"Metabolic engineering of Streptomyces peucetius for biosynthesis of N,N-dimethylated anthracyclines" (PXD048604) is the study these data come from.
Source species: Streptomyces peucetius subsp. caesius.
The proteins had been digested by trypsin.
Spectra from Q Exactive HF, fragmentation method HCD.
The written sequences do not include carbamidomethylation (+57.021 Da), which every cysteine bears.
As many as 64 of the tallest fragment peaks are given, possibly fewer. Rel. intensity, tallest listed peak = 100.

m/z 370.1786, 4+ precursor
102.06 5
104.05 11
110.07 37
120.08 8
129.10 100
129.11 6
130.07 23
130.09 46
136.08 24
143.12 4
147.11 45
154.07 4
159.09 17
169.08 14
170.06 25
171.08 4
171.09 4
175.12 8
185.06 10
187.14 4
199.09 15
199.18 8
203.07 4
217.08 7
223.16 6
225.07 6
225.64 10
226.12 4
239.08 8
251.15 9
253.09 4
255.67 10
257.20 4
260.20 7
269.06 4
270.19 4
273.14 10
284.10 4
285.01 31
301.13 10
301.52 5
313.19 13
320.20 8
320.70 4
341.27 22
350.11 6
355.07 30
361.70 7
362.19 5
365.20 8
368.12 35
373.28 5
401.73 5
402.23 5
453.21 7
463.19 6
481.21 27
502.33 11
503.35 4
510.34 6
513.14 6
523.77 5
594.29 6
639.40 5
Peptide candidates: {"NWMDEYHGGLKK": "99%"}
Mods: none
Molecular formula: C66H96N18O19S
Matched intensity: 45%
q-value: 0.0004
Protein match: Ketol-acid reductoisomerase (NADP(+)) (ilvC, A0ABY6IF96)
Location: 307-318
Species: Streptomyces peucetius
Order not fixed by the main ion series: N1-W2, D4-E5, G9-K11
Peaks accounted for:
102.06 5 imm E
104.05 11 imm M
110.07 37 imm H
120.08 8 unknown
129.10 100 y1-H2O
129.11 6 unknown
130.07 23 unknown
130.09 46 y1-NH3
136.08 24 imm Y
143.12 4 unknown
147.11 45 y1
154.07 4 unknown
159.09 17 imm W
169.08 14 unknown
170.06 25 unknown
171.08 4 unknown
171.09 4 unknown
175.12 8 unknown
185.06 10 unknown
187.14 4 unknown
199.09 15 unknown
199.18 8 unknown
203.07 4 unknown
217.08 7 unknown
223.16 6 y4^2+
225.07 6 unknown
225.64 10 unknown
226.12 4 unknown
239.08 8 unknown
251.15 9 unknown
253.09 4 unknown
255.67 10 unknown
257.20 4 y2-H2O
260.20 7 unknown
269.06 4 unknown
270.19 4 unknown
273.14 10 a2
284.10 4 b2-NH3
285.01 31 unknown
301.13 10 b2
301.52 5 unknown
313.19 13 unknown
320.20 8 y6^2+
320.70 4 unknown
341.27 22 unknown
350.11 6 unknown
355.07 30 unknown
361.70 7 unknown
362.19 5 unknown
365.20 8 internal HGGL
368.12 35 unknown
373.28 5 unknown
401.73 5 y7^2+
402.23 5 unknown
453.21 7 unknown
463.19 6 unknown
481.21 27 unknown
502.33 11 y5
503.35 4 unknown
510.34 6 unknown
513.14 6 unknown
523.77 5 y9^2+
594.29 6 unknown
639.40 5 y6